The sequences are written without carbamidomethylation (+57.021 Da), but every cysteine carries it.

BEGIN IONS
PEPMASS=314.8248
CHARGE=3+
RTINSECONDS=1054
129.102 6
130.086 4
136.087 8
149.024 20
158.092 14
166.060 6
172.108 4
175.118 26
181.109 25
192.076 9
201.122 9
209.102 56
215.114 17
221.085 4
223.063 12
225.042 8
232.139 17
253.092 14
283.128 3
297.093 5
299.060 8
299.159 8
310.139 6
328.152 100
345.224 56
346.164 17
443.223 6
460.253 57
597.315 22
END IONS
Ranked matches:
1) HAHHDLGR	99%
Formula: C39H59N17O11
Calculated monoisotopic mass: 941.4580 Da
Precursor mass error: -5.7 ppm
Intensity explained: 79%
Taxon: Rattus norvegicus
Labelled peaks:
158.092 y1-NH3
175.118 y1
181.109 a2
209.102 b2
215.114 y2-NH3
232.139 y2
253.092 HD internal
299.159 y5++
328.152 b3-H2O
345.224 y3
346.164 b3
443.223 y4-NH3
460.253 y4
597.315 y5

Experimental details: The sample was taken from Rattus norvegicus. For digestion, trypsin was used. Spectra from Q Exactive.